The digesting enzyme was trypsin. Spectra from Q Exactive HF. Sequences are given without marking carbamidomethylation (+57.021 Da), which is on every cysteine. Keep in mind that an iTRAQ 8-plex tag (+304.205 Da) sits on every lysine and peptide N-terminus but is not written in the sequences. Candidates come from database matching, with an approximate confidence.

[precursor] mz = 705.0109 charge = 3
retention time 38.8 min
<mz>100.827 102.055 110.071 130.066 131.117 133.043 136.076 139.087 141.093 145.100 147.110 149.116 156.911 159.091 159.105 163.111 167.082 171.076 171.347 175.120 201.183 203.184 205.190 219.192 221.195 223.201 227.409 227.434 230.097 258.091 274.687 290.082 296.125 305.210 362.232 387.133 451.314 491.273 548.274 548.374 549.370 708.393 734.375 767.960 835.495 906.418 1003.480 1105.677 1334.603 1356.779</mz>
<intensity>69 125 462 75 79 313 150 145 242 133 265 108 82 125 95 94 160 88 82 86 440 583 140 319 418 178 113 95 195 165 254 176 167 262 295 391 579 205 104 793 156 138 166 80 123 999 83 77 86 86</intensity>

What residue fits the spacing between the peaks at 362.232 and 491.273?
Gap: 129.041 | Match: glutamate (E) | Residue mass: 129.043

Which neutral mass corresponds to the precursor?
Mass (neutral) 2112.011 Da, computed as (m/z − 1.00728) × 3.

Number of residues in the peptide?
The peptide has 13 residues.

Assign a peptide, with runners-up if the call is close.
GEGWGDPCELCPK (confidence 0.99)

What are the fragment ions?
Imm-E at 102.055, Imm-C(cam) at 133.043, Imm-W at 159.091, y(2)++ at 274.687, intact tag at 305.210, b(1) at 362.232, int. PCE at 387.133, y(1) at 451.314, b(2) at 491.273, y(2) at 548.374, y(3) at 708.393, b(4) at 734.375, b(6) at 906.418, b(7) at 1003.480

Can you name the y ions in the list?
y1, y2 and y3.

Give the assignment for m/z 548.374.
m/z 548.374 is y(2): the last 2 residues (PK), charge 1+.